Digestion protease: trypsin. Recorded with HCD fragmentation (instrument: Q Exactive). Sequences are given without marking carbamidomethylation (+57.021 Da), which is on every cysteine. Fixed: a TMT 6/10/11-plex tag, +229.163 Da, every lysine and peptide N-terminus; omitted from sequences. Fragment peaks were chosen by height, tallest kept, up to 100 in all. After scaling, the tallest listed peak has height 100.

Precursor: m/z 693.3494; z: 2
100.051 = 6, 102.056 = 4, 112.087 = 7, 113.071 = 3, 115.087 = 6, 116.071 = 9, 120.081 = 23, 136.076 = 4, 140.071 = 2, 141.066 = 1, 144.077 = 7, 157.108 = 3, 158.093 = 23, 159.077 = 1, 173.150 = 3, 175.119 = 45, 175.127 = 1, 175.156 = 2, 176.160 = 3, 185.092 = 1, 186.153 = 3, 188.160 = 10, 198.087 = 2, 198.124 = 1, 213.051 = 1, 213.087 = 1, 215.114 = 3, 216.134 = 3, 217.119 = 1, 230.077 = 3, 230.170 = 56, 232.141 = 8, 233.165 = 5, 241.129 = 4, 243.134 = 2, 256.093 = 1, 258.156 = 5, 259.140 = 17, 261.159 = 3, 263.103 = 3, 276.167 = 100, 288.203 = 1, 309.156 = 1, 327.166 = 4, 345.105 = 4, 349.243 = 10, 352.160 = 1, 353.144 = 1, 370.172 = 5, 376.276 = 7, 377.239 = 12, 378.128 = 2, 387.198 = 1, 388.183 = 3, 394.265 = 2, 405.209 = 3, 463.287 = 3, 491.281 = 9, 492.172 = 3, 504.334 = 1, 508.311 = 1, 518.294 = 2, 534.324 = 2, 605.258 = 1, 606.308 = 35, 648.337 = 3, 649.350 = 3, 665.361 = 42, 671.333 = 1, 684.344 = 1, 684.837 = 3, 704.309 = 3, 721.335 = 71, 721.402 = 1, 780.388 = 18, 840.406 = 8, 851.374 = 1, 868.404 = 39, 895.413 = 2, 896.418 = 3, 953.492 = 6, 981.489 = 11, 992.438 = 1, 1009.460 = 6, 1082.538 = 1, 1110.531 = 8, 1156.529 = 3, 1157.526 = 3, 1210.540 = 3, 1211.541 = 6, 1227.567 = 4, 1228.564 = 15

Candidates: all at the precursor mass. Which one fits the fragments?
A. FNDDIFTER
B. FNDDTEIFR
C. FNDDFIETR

C, i.e. FNDDFIETR.

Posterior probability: 0.99
Fragment annotation: y1 +R = 175.12; y2 +T = 276.17; y3 +E = 405.21; y4 +I = 518.29; y5 +F = 665.36; y6 +D = 780.39; y7 +D = 895.41; y8 +N = 1009.46; b1 +F = 377.24; b2 +N = 491.28; b3 +D = 606.31; b4 +D = 721.34; b5 +F = 868.40; b6 +I = 981.49; b7 +E = 1110.53; y1-H2O = 157.11; y1-NH3 = 158.09; y2-H2O = 258.16; y2-NH3 = 259.14; y3-H2O = 387.20; y3-NH3 = 388.18; y5-NH3 = 648.34; y8-NH3 = 992.44; b4-NH3 = 704.31; b5-NH3 = 851.37; a1 = 349.24; a2 = 463.29; a5 = 840.41; a6 = 953.49; a7 = 1082.54; prec-H2O++ = 684.34; prec-NH3++ = 684.84; ND internal = 230.08; FI-CO internal = 233.17; IE internal = 243.13; FI internal = 261.16; DF internal = 263.10; NDD internal = 345.11; DDF internal = 378.13; NDDF internal = 492.17; Imm-E = 102.06; Imm-R-NH3 = 112.09; Imm-F = 120.08; tag ion = 230.17